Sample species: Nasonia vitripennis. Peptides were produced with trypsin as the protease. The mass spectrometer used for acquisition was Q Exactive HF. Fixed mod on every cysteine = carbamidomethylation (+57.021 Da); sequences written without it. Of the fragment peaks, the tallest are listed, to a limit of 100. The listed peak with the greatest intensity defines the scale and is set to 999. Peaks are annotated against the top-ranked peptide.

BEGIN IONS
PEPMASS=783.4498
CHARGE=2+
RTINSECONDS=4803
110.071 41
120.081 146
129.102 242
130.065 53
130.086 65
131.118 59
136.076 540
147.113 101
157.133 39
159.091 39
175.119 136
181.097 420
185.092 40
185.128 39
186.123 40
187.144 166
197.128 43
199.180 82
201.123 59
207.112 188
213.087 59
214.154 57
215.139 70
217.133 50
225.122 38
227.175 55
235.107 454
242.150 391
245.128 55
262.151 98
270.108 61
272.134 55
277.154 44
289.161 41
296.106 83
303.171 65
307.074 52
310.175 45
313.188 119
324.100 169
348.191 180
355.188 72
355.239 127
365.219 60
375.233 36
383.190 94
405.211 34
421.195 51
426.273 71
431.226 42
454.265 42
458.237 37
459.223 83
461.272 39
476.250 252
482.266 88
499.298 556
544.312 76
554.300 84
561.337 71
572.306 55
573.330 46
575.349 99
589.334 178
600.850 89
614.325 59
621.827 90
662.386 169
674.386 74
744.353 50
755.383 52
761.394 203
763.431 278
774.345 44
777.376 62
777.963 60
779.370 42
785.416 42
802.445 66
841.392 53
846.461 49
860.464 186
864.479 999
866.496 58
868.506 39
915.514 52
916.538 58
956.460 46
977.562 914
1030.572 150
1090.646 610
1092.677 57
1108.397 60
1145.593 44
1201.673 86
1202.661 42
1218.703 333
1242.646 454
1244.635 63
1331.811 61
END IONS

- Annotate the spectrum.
  136.08 → immonium Y
157.13 → int(AI-CO)
175.12 → y1
185.13 → int(AI)
187.14 → int(IT-CO)
197.13 → int(IT-H2O)
199.18 → int(LI-CO)
201.12 → int(SL)
207.11 → a2
214.15 → int(IQ-CO)
215.14 → int(IT)
227.18 → int(LI)
235.11 → b2
242.15 → int(IQ)
262.15 → y2
313.19 → int(AIQ)
348.19 → b3
375.23 → y3
426.27 → int(AIQL)
458.24 → b4-H2O
459.22 → b4-NH3
476.25 → b4
561.34 → a5
572.31 → b5-NH3
575.35 → y5
589.33 → b5
600.85 → y11-H2O^2
662.39 → y6
763.43 → y7
846.46 → y8-H2O
864.48 → y8
977.56 → y9
1090.65 → y10
1201.67 → y11-NH3
1218.70 → y11

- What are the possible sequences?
  YAIQLITTSSLISR
Confidence: confident